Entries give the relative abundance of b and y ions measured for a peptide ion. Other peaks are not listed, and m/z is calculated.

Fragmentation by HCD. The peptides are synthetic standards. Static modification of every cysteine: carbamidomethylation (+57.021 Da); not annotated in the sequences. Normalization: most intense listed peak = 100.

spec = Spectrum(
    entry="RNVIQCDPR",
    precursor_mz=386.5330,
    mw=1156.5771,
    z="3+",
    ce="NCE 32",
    mz_array=[175.119,271.151,272.172,306.185,370.220,483.304,547.229,611.362,675.288],
    intensity_array=[19,18,100,7,50,17,5,6,5],
    ion=["y1","b2","y2","b5^2","b3","b4","y4","b5","y5"]
)

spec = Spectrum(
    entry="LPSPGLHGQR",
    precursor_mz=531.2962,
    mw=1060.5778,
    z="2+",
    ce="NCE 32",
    mz_array=[175.119,211.144,298.176,303.178,305.675,334.185,360.199,382.712,426.228,452.250,474.754,497.258,610.342,667.363,702.393,764.416,851.448,948.501],
    intensity_array=[8,16,13,1,2,4,10,100,33,2,63,15,4,9,2,56,44,12],
    ion=["y1","b2","b3","y2","y5^2","y6^2","y3","y7^2","y8^2","b5","y9^2","y4","y5","y6","b7","y7","y8","y9"]
)

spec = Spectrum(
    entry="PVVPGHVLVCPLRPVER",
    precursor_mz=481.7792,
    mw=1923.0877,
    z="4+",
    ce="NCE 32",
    mz_array=[175.119,197.128,250.645,294.169,296.197,343.703,400.245,433.764,449.779,450.271,492.282,500.283,511.289,513.779,543.640,563.313,576.663,587.330,619.856,669.390,737.919,766.430,814.956,1026.551],
    intensity_array=[18,30,1,35,9,8,2,5,1,11,28,6,10,14,86,38,29,13,100,63,6,19,25,2],
    ion=["y1","b2","y4^2","b6^2","b3","b7^2","b8^2","y7^2","b9^2","b5","y12^3","y4","y13^3","y8^2","y14^3","y9^2","y15^3","b6","y10^2","y11^2","y12^2","y13^2","y14^2","y8"]
)

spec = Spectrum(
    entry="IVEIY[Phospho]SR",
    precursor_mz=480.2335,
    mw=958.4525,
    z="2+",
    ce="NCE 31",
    mz_array=[175.119,213.160,262.151,309.636,342.202,423.691,505.181,618.265,747.307,846.376],
    intensity_array=[11,53,10,3,9,3,45,79,100,75],
    ion=["y1","b2","y2","y4^2","b3","y6^2","y3","y4","y5","y6"]
)

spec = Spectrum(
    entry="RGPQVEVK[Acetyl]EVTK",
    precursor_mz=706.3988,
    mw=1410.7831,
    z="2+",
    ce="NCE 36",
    mz_array=[147.113,214.130,248.160,334.180,347.229,439.241,468.767,476.271,533.288,538.310,633.346,646.377,667.352,745.445,766.421,874.488,936.526,973.556,1065.569,1164.637,1265.685],
    intensity_array=[27,1,53,4,16,6,16,8,5,11,4,5,36,3,45,1,37,1,100,21,11],
    ion=["y1","b2","y2","b6^2","y3","b4","b8^2","y4","b9^2","b5","b11^2","y5","b6","y6","b7","y7","b8","y8","b9","b10","b11"]
)

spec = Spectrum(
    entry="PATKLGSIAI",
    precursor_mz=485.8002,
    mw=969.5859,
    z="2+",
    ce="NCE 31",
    mz_array=[132.102,169.097,203.139,270.145,316.223,328.192,384.734,398.240,420.253,511.324,568.345,573.361,655.377,701.456,768.461,802.503,839.499,873.540],
    intensity_array=[100,48,93,19,1,6,16,26,16,17,12,6,38,9,43,38,32,30],
    ion=["y1","b2","y2","b3","y3","b7^2","b8^2","b4","b9^2","b5","b6","y6","b7","y7","b8","y8","b9","y9"]
)

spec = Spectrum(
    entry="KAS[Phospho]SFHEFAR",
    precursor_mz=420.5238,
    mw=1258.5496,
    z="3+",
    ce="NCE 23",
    mz_array=[175.119,200.139,246.156,330.167,367.138,369.652,393.224,403.701,434.173,447.217,522.267,530.716,566.235,601.238,659.326],
    intensity_array=[12,8,8,40,2,40,68,7,28,18,100,17,15,6,11],
    ion=["y1","b2","y2","y5^2","b3","b6^2","y3","y6^2","b7^2","y7^2","y4","y8^2","y9^2","b5","y5"]
)

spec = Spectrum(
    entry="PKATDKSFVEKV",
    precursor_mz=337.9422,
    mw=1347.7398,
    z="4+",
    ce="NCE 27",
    mz_array=[118.086,226.155,237.650,246.181,257.137,292.492,297.192,321.184,364.701,375.224,398.240,411.228,417.903,418.747,438.235,474.292,476.261,487.769,513.267,552.290,562.303,621.361,641.362,708.393,728.394],
    intensity_array=[16,36,8,62,7,3,15,23,26,100,3,10,9,6,67,31,7,9,31,7,2,2,16,3,8],
    ion=["y1","b2","y4^2","y2","b5^2","b8^3","b3","b6^2","b7^2","y3","b4","b11^3","y11^3","y7^2","b8^2","y4","y8^2","b9^2","b5","b10^2","y10^2","y5","b6","y6","b7"]
)

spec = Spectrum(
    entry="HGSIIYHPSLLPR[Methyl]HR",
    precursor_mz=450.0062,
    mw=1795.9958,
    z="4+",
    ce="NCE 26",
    mz_array=[175.119,195.088,330.538,376.225,395.204,403.261,404.709,446.777,495.304,508.288,541.635,553.293,553.986,563.833,645.365,671.351,701.907,808.410],
    intensity_array=[7,2,11,6,6,1,12,8,100,10,4,2,5,10,10,25,4,2],
    ion=["y1","b2","y8^3","y9^3","b4","y6^2","b7^2","y7^2","y8^2","b5","b14^3","b10^2","y14^3","y9^2","y10^2","b6","y11^2","b7"]
)

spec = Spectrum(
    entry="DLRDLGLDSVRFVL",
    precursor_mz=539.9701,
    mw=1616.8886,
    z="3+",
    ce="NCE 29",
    mz_array=[132.102,229.118,231.170,335.680,385.219,392.222,449.735,493.251,500.246,534.340,613.330,620.836,633.408,670.352,694.370,720.440,743.904,751.938,783.436,835.467,898.463,948.551,985.495],
    intensity_array=[41,8,5,4,2,6,8,2,7,24,14,36,18,100,69,47,88,2,29,61,14,3,4],
    ion=["y1","b2","y2","b6^2","b3","b7^2","b8^2","b9^2","b4","y4","b5","b11^2","y5","b6","b12^2","y6","b13^2","y13^2","b7","y7","b8","y8","b9"]
)

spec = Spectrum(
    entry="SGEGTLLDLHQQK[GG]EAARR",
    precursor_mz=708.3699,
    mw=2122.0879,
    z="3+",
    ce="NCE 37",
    mz_array=[145.061,175.119,274.103,331.125,473.294,550.800,602.337,619.329,675.871,733.385,789.927,844.475,846.469,896.992,925.503,972.533,990.024,1018.535,1100.592],
    intensity_array=[31,43,17,5,6,13,4,30,100,65,76,4,54,23,51,6,10,5,4],
    ion=["b2","y1","b3","b4","y4","y8^2","y5","y9^2","y10^2","y11^2","y12^2","y6","y13^2","y14^2","y15^2","y7","y16^2","y17^2","y8"]
)

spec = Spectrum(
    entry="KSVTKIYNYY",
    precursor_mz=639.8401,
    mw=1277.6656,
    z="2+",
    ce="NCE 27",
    mz_array=[182.081,216.134,315.203,345.145,410.750,416.250,459.187,467.771,532.277,544.345,549.303,622.251,657.429,735.335,820.493,863.430,934.536,964.477,1063.546,1097.599,1150.578],
    intensity_array=[48,29,25,100,10,29,12,15,12,29,79,10,38,4,44,17,63,38,33,21,69],
    ion=["y1","b2","b3","y2","b7^2","b4","y3","b8^2","y8^2","b5","b9^2","y4","b6","y5","b7","y6","b8","y7","y8","b9","y9"]
)

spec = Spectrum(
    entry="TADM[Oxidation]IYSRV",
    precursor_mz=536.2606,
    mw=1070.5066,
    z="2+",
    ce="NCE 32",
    mz_array=[118.086,173.092,274.187,288.119,361.219,392.705,435.154,450.218,477.721,485.737,524.283,548.238,637.367,784.402,899.429,970.466],
    intensity_array=[3,34,6,29,26,6,19,6,2,2,100,3,76,25,55,7],
    ion=["y1","b2","y2","b3","y3","y6^2","b4","y7^2","b8^2","y8^2","y4","b5","y5","y6","y7","y8"]
)